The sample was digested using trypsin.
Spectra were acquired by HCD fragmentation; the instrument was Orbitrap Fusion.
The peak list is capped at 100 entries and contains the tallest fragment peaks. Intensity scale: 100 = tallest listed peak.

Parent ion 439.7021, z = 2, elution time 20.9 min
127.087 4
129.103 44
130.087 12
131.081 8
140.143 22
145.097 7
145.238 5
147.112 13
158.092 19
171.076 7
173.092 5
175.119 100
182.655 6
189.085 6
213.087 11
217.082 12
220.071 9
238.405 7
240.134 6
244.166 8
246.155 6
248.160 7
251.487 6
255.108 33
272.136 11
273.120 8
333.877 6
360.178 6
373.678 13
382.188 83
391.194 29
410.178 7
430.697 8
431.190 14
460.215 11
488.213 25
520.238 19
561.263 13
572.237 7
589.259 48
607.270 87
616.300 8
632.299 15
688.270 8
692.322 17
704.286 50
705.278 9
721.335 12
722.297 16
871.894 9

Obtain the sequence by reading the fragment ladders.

Precursor: m/z 439.7021; charge: 2+; neutral mass: 877.390 Da.

y series, reading in from the C-terminus, initial value water plus a proton (19.018):
y1 175.119: +156.101 = R
y3 391.194: +216.075 = a gap that could be D + T, or E + S
y4 520.238: +129.044 = E
y5 607.270: +87.032 = S
Step from the final y ion to the whole peptide (MH+): 271.13 = a gap that could be D + R

b series (read from the N-terminus; start 1.007, a proton):
b2 272.136: +271.129 = a gap that could be D + R
b4 488.213: +216.077 = a gap that could be D + T, or E + S
b5 589.259: +101.046 = T
b6 704.286: +115.027 = D
Step from the last b ion to MH+ less water: 156.10 = R

Together the steps give [271.129 Da]SETDR, with each open stretch written as its mass.

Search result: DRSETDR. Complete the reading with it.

Gap 271.129 -> DR (271.128)
The peptide's calculated mass is 877.389 Da.

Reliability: confident
Interpreted peaks: y(1)+ = 175.119; y(3)+ = 391.194; y(4)+ = 520.238; y(5)+ = 607.270; y(6)++ = 382.188; b(2)+ = 272.136; b(4)+ = 488.213; b(5)+ = 589.259; b(6)+ = 704.286; y(1)-NH3+ = 158.092; y(2)-NH3+ = 273.120; y(6)-NH3++ = 373.678; b(2)-NH3+ = 255.108; b(5)-NH3+ = 572.237; a(4)+ = 460.215; a(5)+ = 561.263; prec-H2O++ = 430.697; prec-NH3++ = 431.190; internal-SE = 217.082